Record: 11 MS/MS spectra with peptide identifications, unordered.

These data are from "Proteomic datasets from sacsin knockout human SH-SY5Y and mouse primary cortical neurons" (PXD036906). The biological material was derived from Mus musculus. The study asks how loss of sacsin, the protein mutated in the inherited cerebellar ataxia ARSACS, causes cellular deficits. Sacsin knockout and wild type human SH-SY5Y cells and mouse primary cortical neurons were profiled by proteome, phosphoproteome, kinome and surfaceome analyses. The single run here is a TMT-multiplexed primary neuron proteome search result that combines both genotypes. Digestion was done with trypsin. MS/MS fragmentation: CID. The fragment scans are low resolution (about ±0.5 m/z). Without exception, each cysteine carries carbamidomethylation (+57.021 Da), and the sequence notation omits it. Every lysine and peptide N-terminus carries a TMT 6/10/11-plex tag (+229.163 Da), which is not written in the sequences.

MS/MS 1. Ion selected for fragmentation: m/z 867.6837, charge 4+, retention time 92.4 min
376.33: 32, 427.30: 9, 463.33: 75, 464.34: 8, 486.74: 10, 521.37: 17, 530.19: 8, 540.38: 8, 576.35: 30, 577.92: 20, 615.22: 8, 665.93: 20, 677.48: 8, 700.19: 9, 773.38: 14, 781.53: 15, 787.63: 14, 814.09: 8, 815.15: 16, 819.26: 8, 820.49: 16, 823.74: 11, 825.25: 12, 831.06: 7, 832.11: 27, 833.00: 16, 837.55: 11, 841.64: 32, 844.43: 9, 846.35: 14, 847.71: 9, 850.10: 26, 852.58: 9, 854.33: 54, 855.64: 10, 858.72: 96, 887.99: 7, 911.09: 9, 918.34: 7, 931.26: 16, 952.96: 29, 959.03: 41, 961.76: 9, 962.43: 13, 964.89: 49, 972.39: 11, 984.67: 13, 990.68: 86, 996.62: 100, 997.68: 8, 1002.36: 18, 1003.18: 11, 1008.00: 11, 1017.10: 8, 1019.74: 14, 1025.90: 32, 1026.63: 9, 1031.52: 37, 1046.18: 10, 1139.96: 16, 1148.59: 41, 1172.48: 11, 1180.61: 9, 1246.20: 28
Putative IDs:
1. DDQQQGASLGTSQDNSQTSSLIDGQTLSK (prob. 0.90)
Elemental formula: C135[13C]8H237N39[15N]2O58
Calculated monoisotopic mass: 3466.7065 Da
Taxon: Mus musculus
Assignments: 376.33 (y1); 463.33 (y2); 464.34 (y2 iso1); 576.35 (y3); 677.48 (y4); 831.06 (b14++); 844.43 (b5); 847.71 (y14++); 887.99 (b15++); 962.43 (y16++); 972.39 (b7); 1017.10 (y17-H2O++); 1025.90 (y17++); 1046.18 (b18++); 1148.59 (y20++); 1172.48 (b9); 1180.61 (b21-H2O++); 1246.20 (b22++)

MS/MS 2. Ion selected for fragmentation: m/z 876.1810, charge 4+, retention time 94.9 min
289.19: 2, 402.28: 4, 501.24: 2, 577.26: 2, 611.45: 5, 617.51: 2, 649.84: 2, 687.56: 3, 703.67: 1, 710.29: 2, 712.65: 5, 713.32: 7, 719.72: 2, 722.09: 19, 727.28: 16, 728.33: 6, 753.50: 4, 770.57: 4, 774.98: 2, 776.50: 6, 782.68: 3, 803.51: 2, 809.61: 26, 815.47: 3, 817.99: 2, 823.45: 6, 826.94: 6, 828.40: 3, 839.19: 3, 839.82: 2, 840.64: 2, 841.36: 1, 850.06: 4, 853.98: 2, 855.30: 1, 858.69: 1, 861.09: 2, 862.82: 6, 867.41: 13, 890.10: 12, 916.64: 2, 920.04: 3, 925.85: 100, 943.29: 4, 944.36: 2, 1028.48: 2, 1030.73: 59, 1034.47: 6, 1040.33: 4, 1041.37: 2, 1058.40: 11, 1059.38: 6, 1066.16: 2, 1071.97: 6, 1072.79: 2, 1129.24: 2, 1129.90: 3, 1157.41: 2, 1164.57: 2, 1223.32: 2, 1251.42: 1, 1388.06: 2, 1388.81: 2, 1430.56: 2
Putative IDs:
1. LDGETASDSESRAETAPLPTSVDDTPEVLNR (prob. 0.99)
Elemental formula: C142[13C]4H238N39[15N]O59
Calculated monoisotopic mass: 3500.6957 Da
Taxon: Mus musculus
Assignments: 402.28 (y3); 501.24 (y4); 710.29 (y6-NH3); 722.09 (y13++ or y20-NH3+++); 727.28 (y6); 728.33 (y6 iso1); 826.94 (y15++); 828.40 (y7); 867.41 (y24+++); 890.10 (b15++); 925.85 (b16++); 943.29 (y8); 944.36 (y8 iso1); 1030.73 (b18++); 1040.33 (y9-H2O); 1058.40 (y9); 1059.38 (y9 iso1); 1388.06 (b25++)

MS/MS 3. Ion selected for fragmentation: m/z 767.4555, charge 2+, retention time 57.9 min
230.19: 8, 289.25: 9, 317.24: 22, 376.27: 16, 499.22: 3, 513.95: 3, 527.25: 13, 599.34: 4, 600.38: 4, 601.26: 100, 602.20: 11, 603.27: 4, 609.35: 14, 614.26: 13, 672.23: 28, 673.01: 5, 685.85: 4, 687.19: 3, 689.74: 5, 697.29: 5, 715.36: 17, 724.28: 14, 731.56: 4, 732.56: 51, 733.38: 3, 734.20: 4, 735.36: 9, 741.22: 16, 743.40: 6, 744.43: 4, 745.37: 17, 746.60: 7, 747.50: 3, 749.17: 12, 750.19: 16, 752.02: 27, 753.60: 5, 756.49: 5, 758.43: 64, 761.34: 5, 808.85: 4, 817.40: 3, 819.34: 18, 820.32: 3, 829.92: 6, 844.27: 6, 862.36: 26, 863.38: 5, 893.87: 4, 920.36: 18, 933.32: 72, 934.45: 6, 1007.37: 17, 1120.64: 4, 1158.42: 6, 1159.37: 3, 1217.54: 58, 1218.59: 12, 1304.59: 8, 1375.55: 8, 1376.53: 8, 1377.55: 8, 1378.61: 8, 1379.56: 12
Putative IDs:
1. SPLSTFAPQK (prob. 0.99)
Elemental formula: C65[13C]8H118N14[15N]2O19
Calculated monoisotopic mass: 1532.8968 Da
Taxon: Mus musculus
Assignments: 289.25 (a1); 317.24 (b1); 376.27 (y1); 499.22 (a3); 527.25 (b3); 601.26 (y3); 602.20 (y3 iso1); 609.35 (y9++); 614.26 (b4); 672.23 (y4); 697.29 (b5-H2O); 715.36 (b5); 758.43 (p-H2O++); 819.34 (y5); 820.32 (y5 iso1); 844.27 (b6-H2O); 862.36 (b6); 863.38 (b6 iso1); 920.36 (y6); 933.32 (b7); 934.45 (b7 iso1); 1007.37 (y7); 1120.64 (y8); 1158.42 (b9); 1159.37 (b9 iso1); 1217.54 (y9); 1218.59 (y9 iso1)

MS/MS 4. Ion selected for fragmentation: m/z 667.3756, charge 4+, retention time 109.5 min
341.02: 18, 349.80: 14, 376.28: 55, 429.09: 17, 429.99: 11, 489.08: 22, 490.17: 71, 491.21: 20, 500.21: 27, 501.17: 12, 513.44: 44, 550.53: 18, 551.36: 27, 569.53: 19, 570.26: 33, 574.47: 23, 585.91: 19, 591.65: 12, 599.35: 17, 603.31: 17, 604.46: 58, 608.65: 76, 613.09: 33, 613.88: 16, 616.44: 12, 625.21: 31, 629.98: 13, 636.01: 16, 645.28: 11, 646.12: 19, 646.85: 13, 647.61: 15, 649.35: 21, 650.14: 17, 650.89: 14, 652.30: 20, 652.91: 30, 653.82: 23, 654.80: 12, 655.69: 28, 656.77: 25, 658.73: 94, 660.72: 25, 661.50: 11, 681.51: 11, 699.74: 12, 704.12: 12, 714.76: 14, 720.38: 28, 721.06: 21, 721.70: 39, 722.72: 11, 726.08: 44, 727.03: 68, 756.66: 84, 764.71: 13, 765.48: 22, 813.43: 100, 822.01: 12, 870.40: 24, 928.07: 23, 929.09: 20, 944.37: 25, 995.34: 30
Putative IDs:
1. AAQPTDDPLSLLDPLWTLNK (prob. 0.99)
Elemental formula: C116[13C]8H198N26[15N]2O36
Calculated monoisotopic mass: 2665.4733 Da
Taxon: Mus musculus
Assignments: 376.28 (y1); 490.17 (y2); 491.21 (y2 iso1); 500.21 (b3); 501.17 (b3 iso1); 603.31 (y3); 604.46 (b10-H2O++); 613.09 (b10++); 721.70 (y10++); 813.43 (b6)

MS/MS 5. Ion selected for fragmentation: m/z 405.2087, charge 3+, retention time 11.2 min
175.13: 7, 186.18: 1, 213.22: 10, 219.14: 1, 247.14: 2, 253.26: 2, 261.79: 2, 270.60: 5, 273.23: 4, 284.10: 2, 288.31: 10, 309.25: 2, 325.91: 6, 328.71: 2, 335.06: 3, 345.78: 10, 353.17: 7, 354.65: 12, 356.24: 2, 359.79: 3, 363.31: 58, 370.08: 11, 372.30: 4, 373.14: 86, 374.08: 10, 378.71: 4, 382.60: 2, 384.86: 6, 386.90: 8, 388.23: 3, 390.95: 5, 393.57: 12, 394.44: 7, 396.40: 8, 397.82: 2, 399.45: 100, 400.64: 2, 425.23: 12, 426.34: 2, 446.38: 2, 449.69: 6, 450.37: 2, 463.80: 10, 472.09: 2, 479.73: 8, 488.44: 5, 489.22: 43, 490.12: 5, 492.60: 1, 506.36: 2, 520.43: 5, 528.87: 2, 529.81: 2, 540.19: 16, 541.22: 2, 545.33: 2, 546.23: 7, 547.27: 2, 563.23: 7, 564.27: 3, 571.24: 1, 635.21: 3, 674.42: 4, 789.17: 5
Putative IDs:
1. GSDGQDHIR (prob. 0.99)
Elemental formula: C46[13C]4H81N16[15N]O18
Calculated monoisotopic mass: 1212.6050 Da
Taxon: Mus musculus
Assignments: 175.13 (y1); 213.22 (y3++); 270.60 (y4++); 288.31 (y2); 354.65 (y6-NH3++ or y6-H2O++); 363.31 (y6++); 399.45 (p-H2O+++); 425.23 (y3); 426.34 (y3 iso1); 463.80 (b7++); 489.22 (b3); 490.12 (b3 iso1); 540.19 (y4); 541.22 (y4 iso1); 546.23 (b4); 547.27 (b4 iso1); 674.42 (b5)

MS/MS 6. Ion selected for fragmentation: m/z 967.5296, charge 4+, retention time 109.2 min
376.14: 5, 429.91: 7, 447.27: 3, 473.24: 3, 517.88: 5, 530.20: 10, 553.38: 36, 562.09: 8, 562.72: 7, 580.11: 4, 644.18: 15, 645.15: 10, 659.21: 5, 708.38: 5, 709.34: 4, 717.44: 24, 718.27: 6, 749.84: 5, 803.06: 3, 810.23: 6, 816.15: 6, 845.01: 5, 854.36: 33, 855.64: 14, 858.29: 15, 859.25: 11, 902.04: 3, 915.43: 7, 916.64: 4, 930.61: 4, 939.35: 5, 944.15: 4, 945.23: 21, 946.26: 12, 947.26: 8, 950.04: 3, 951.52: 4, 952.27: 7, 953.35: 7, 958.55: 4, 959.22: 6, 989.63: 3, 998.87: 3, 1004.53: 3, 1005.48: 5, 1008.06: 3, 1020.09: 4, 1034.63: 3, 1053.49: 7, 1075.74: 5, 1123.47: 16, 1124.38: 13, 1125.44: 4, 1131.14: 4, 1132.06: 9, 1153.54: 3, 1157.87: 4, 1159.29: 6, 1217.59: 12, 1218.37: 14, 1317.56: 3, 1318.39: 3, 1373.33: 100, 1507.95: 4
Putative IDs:
1. ITTVPLPTAPNVPIIDYEVSISGEWSPWQAK (prob. 0.90)
Elemental formula: C175[13C]8H282N38[15N]2O51
Calculated monoisotopic mass: 3866.0912 Da
Taxon: Mus musculus
Assignments: 376.14 (y1); 447.27 (y2); 473.24 (y6++); 553.38 (b9-H2O++); 562.09 (b9++); 644.18 (b4); 659.21 (y9++); 717.44 (b12++); 854.36 (b6); 858.29 (y5); 945.23 (y6); 946.26 (y6 iso1); 951.52 (b7); 1123.47 (b9); 1124.38 (b9 iso1); 1132.06 (b19++); 1217.59 (y19++)

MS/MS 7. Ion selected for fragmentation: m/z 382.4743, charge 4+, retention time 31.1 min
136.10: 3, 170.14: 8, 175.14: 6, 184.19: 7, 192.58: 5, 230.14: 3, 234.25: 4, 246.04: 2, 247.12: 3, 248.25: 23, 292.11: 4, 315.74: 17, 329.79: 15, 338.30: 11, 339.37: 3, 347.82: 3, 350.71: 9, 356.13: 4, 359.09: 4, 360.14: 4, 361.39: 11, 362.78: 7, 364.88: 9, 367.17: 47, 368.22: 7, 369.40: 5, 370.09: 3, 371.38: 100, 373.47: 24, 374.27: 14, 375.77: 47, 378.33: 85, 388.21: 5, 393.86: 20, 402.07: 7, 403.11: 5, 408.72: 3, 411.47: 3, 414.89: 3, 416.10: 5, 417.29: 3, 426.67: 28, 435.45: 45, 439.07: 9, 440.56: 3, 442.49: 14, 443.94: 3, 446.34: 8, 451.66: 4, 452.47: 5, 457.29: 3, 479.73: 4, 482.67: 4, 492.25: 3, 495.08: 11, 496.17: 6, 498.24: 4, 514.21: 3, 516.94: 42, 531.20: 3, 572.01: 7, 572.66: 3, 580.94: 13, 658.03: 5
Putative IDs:
1. HQYQPLSLRR (prob. 0.99)
Elemental formula: C65[13C]4H112N21[15N]O17
Calculated monoisotopic mass: 1525.8680 Da
Taxon: Mus musculus
Assignments: 136.10 (immonium Y); 175.14 (y1); 248.25 (b2++ or y6+++); 329.79 (b3++); 367.17 (b1); 368.22 (b1 iso1); 371.38 (y6++); 378.33 (p-H2O++++); 393.86 (b4++); 435.45 (y7++); 442.49 (b5++); 495.08 (b2); 516.94 (y8++); 580.94 (y9++)

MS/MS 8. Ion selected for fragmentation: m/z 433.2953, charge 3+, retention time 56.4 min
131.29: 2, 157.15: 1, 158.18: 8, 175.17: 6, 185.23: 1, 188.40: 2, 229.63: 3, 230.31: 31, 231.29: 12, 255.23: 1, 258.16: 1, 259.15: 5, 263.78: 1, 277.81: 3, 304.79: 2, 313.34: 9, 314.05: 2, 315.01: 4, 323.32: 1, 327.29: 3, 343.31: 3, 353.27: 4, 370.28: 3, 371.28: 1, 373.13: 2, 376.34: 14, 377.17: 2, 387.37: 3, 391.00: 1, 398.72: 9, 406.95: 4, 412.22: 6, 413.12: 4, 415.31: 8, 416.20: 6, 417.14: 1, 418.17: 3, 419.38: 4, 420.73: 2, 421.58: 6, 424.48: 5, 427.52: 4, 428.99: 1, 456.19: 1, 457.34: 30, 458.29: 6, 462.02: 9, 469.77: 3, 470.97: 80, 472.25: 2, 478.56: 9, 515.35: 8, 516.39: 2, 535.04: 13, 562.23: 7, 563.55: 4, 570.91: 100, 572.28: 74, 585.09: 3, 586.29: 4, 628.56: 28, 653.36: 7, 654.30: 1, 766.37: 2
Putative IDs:
1. LNPVLRK (prob. 0.99)
Elemental formula: C54[13C]8H110N14[15N]2O13
Calculated monoisotopic mass: 1296.8647 Da
Taxon: Mus musculus
Assignments: 327.29 (b4++); 343.31 (b1); 376.34 (y1); 377.17 (y1 iso1); 421.58 (y5++); 457.34 (b2); 458.29 (b2 iso1); 462.02 (b6++); 478.56 (y6++); 515.35 (y2-NH3); 516.39 (y2-NH3 iso1); 628.56 (y3-NH3); 653.36 (b4); 654.30 (b4 iso1)

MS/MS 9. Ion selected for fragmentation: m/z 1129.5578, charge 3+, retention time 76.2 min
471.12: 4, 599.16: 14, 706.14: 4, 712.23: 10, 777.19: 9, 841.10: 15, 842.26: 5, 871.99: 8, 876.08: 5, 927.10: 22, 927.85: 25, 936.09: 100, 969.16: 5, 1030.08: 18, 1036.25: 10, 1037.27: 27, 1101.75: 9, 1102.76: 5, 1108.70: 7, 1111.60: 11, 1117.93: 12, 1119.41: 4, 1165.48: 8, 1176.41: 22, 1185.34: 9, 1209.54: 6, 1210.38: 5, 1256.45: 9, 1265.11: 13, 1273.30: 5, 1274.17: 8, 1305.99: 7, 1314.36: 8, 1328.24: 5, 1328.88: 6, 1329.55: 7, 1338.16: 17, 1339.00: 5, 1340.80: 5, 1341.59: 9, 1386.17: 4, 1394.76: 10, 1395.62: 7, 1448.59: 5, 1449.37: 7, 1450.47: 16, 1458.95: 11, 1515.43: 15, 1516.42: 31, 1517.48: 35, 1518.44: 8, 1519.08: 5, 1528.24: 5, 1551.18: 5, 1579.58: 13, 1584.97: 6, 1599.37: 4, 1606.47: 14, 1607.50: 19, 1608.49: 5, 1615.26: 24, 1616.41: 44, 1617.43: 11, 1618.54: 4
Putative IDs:
1. GALQIEQSEESDQGKYECVATNSAGTR (prob. 0.99)
Elemental formula: C134[13C]8H230N38[15N]2O53S
Calculated monoisotopic mass: 3385.6462 Da
Taxon: Mus musculus
Assignments: 471.12 (b3); 599.16 (b4); 706.14 (y7); 712.23 (b5); 777.19 (y8); 841.10 (b6); 871.99 (y14++); 876.08 (y9); 936.09 (y15++); 969.16 (b7); 1030.08 (b15++); 1036.25 (y10); 1037.27 (y17++); 1101.75 (y18++); 1111.60 (b16++); 1165.48 (y11); 1176.41 (b17++); 1185.34 (b9); 1209.54 (y20++); 1256.45 (b18++); 1273.30 (y21++); 1314.36 (b10); 1328.24 (y12); 1328.88 (y22-H2O++); 1338.16 (y22++); 1341.59 (b20++); 1394.76 (y23++); 1448.59 (b22++); 1458.95 (y24++); 1515.43 (y25++); 1516.42 (b12); 1517.48 (b12 iso1); 1606.47 (b26++)

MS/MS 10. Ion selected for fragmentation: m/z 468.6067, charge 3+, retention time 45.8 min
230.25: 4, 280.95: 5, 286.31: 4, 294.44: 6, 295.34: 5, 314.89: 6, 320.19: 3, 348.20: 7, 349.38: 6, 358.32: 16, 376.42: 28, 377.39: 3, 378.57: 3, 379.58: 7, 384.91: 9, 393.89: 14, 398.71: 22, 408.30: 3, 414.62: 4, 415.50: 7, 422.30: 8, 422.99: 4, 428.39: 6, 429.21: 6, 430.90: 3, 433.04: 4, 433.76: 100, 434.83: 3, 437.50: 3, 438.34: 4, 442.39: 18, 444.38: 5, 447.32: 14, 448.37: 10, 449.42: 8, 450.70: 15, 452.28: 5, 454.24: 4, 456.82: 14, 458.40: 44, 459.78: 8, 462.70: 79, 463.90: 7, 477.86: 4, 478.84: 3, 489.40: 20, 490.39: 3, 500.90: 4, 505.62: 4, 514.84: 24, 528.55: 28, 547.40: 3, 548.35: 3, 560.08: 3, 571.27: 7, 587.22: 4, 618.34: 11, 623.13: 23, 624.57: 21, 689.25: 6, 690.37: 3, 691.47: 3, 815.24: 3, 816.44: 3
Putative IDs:
1. FGHGSAELK (prob. 0.98)
Elemental formula: C58[13C]8H104N14[15N]2O17
Calculated monoisotopic mass: 1402.7974 Da
Taxon: Mus musculus
Assignments: 358.32 (b5++ or y1-H2O); 376.42 (y1); 384.91 (b6-H2O++); 393.89 (b6++); 458.40 (b7++); 462.70 (p-H2O+++); 489.40 (y2); 490.39 (y2 iso1); 571.27 (b3); 618.34 (y3)

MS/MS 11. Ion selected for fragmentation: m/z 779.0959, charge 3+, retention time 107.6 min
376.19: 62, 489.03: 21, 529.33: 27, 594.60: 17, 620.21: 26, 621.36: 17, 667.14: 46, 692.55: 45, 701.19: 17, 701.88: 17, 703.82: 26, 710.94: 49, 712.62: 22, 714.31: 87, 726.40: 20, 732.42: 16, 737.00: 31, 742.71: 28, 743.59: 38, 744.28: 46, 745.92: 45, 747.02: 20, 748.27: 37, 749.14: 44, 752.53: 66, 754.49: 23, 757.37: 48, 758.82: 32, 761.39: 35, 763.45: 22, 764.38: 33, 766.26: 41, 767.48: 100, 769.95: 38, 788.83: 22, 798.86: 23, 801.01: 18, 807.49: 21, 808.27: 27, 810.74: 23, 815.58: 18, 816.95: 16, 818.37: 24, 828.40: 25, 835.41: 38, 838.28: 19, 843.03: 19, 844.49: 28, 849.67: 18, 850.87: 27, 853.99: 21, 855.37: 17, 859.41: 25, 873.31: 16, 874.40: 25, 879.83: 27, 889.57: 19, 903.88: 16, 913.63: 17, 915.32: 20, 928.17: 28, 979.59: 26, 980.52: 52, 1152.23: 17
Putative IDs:
1. CSPTVALVEFSSNPQLK (prob. 0.90)
Elemental formula: C98[13C]8H173N23[15N]2O31S
Calculated monoisotopic mass: 2334.2659 Da
Taxon: Mus musculus
Assignments: 376.19 (y1); 529.33 (b8++); 667.14 (b10++); 710.94 (b11++); 714.31 (y4); 745.92 (y11++); 754.49 (b12++); 828.40 (y5); 980.52 (b16++)